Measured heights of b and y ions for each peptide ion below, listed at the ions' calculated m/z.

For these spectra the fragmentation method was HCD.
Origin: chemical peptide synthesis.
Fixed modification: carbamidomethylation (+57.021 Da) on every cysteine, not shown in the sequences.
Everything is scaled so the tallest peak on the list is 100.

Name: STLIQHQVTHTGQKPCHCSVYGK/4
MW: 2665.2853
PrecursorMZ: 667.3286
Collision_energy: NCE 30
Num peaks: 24
147.1128 14 y1
189.0870 50 b2
204.1343 32 y2
302.1711 40 b3
367.1976 41 y3
553.5891 24 y14+++
554.2391 34 y9++
705.3388 13 b18+++
708.6669 86 y18+++
710.8267 28 y12++
713.3287 9 y6
734.3495 13 b19+++
751.3531 41 y19+++
761.3505 71 y13++
767.3723 27 b20+++
780.4181 10 b14++
789.0478 100 y20+++
826.7425 88 y21+++
829.8799 11 y14++
850.3876 13 y7
880.4038 24 y15++
929.9380 28 y16++
993.9673 25 y17++
1107.4711 46 y9

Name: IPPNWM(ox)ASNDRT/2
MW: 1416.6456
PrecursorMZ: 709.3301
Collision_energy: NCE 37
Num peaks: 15
120.0655 2 y1
211.1441 28 b2
276.1666 43 y2
308.1969 1 b3
391.1936 3 y3
498.7138 2 y8++
505.2365 9 y4
592.2686 24 y5
604.2617 35 y10++
652.7880 100 y11++
663.3057 50 y6
810.3411 19 y7
996.4203 21 y8
1110.4633 18 y9
1207.5160 45 y10

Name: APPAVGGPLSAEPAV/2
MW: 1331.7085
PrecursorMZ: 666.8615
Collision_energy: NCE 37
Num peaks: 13
118.0863 9 y1
169.0972 100 b2
189.1234 19 y2
266.1499 18 b3
286.1761 90 y3
337.1870 22 b4
436.2554 20 b5
493.2769 7 b6
550.2984 14 b7
760.4352 7 b9
847.4672 6 b10
918.5043 12 b11
1047.5470 16 b12

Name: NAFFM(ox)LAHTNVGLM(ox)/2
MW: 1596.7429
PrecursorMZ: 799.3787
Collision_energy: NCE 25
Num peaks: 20
166.0532 100 y1
186.0873 13 b2
279.1373 26 y2
333.1557 26 b3
336.1588 38 y3
435.2272 15 y4
631.8030 4 b11++
650.3178 3 y6
660.3137 12 b12++
740.3436 3 b6
787.3767 6 y7
858.4138 7 y8
971.4979 6 y9
1049.4873 3 b9
1118.5333 4 y10
1163.5303 9 b10
1262.5986 28 b11
1265.6017 9 y11
1319.6201 14 b12
1432.7042 10 b13

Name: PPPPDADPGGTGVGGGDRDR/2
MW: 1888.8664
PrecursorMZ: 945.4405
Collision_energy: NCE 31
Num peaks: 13
175.1190 19 y1
195.1128 4 b2
446.2470 7 y3
504.2453 21 b5
600.7894 18 y13++
690.3093 100 b7
693.8215 10 y15++
848.3877 24 y18++
858.3846 4 b19++
888.4282 4 y9
896.9141 13 y19++
1200.5715 48 y13
1386.6356 8 y15